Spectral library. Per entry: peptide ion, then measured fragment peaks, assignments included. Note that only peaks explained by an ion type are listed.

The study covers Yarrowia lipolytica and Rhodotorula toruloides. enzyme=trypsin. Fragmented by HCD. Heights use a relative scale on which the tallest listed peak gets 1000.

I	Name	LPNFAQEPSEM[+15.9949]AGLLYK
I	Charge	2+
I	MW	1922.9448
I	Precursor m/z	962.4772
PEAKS
mz 147.111 intens 88 (y1)
mz 183.147 intens 97 (a2)
mz 212.100 intens 179 (internal PN)
mz 310.173 intens 260 (y2)
mz 325.184 intens 129 (b3)
mz 359.168 intens 210 (internal PNF)
mz 423.258 intens 156 (y3)
mz 430.206 intens 191 (internal PNFA)
mz 444.257 intens 186 (a4)
mz 472.251 intens 127 (b4)
mz 515.295 intens 83 (a5)
mz 543.288 intens 146 (b5)
mz 558.265 intens 103 (internal PNFAQ)
mz 593.364 intens 100 (y5)
mz 671.346 intens 206 (b6)
mz 687.308 intens 139 (internal PNFAQE)
mz 800.390 intens 444 (b7)
mz 811.435 intens 82 (y7)
mz 873.931 intens 137 (y16-CH4SO++)
mz 905.934 intens 350 (y16++)
mz 930.476 intens 638 (p-CH4SO++)
mz 953.963 intens 152 (p-NH3++)
mz 1060.563 intens 382 (y10-CH4SO)
mz 1124.562 intens 1000 (y10)
mz 1189.609 intens 165 (y11-CH4SO)
mz 1235.591 intens 71 (y11-H2O)
mz 1253.607 intens 348 (y11)
mz 1317.664 intens 111 (y12-CH4SO)
mz 1364.633 intens 143 (y12-NH3)
mz 1381.667 intens 225 (y12)
mz 1452.703 intens 307 (y13)
mz 1501.693 intens 90 (b14)
mz 1599.778 intens 94 (y14)
mz 1713.821 intens 78 (y15)
How sure: firm, 99%

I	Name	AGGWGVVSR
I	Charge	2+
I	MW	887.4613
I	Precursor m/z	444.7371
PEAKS
mz 129.065 intens 75 (b2)
mz 159.091 intens 296 (imm(W))
mz 175.118 intens 64 (y1)
mz 186.086 intens 50 (b3)
mz 216.112 intens 105 (internal GW-CO)
mz 244.107 intens 113 (internal GW)
mz 245.124 intens 20 (y2-NH3)
mz 262.150 intens 71 (y2)
mz 301.129 intens 36 (internal GGW)
mz 343.684 intens 110 (y6-NH3++)
mz 344.171 intens 157 (a4)
mz 352.198 intens 28 (y6++)
mz 358.153 intens 17 (internal GGWG)
mz 361.218 intens 201 (y3)
mz 372.166 intens 42 (b4)
mz 401.192 intens 32 (a5)
mz 429.189 intens 30 (b5)
mz 460.287 intens 140 (y4)
mz 517.308 intens 1000 (y5)
mz 703.387 intens 105 (y6)
mz 760.409 intens 133 (y7)
mz 817.430 intens 125 (y8)
How sure: firm, 99%

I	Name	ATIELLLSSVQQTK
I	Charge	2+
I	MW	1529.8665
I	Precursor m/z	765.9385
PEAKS
mz 147.112 intens 81 (y1)
mz 243.133 intens 125 (internal IE)
mz 248.159 intens 88 (y2)
mz 268.165 intens 224 (b3-H2O)
mz 356.219 intens 132 (internal IEL)
mz 376.218 intens 82 (y3)
mz 397.207 intens 98 (b4-H2O)
mz 415.218 intens 228 (b4)
mz 487.253 intens 105 (y4-NH3)
mz 504.277 intens 163 (y4)
mz 510.291 intens 230 (b5-H2O)
mz 528.302 intens 260 (b5)
mz 603.346 intens 102 (y5)
mz 623.376 intens 249 (b6-H2O)
mz 641.386 intens 226 (b6)
mz 690.378 intens 318 (y6)
mz 736.461 intens 94 (b7-H2O)
mz 754.473 intens 75 (b7)
mz 777.410 intens 1000 (y7)
mz 890.493 intens 917 (y8)
mz 1003.577 intens 651 (y9)
mz 1116.662 intens 282 (y10)
mz 1245.700 intens 197 (y11)
How sure: firm, 99%